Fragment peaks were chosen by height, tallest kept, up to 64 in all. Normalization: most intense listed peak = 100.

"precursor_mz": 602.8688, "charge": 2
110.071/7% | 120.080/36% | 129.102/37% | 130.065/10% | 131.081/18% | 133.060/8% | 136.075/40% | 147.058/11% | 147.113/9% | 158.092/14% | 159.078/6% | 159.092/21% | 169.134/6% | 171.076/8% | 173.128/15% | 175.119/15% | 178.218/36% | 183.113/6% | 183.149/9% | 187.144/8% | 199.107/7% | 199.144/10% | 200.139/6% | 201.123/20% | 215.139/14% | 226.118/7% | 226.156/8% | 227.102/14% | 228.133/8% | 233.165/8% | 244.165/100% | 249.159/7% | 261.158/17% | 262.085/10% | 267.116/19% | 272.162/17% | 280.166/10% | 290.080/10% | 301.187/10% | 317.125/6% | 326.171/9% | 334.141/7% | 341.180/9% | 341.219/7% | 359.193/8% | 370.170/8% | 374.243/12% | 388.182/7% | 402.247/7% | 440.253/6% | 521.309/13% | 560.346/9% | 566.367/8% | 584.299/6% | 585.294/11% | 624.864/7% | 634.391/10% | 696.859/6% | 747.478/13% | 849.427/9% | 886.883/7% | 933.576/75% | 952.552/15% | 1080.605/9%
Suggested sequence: [+57.0215]-TISVILFLNK - more likely than not
Explained peaks:
120.080	F immonium
129.102	y1-H2O
131.081	a1
147.113	y1
159.078	b1
244.165	a2
261.158	y2
272.162	b2
341.180	b3-H2O
359.193	b3
374.243	y3
440.253	b4-H2O
521.309	y4
634.391	y5
747.478	y6
933.576	y8

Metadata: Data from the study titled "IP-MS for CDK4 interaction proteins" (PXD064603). Material from Homo sapiens was analysed. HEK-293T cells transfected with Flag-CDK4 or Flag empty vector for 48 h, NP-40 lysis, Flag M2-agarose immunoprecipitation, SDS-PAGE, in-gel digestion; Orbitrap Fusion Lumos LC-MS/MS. Recorded for this sample: strain: HEK-293T; material: cells; genotype: Flag-CDK4 overexpression; treatment: anti-Flag immunoprecipitation; time: 48 h after transfection; extract: Flag M2-agarose pull-down, SDS-PAGE. Protein cleavage by trypsin. For these measurements the instrument was Orbitrap Fusion Lumos and fragmentation was done by HCD.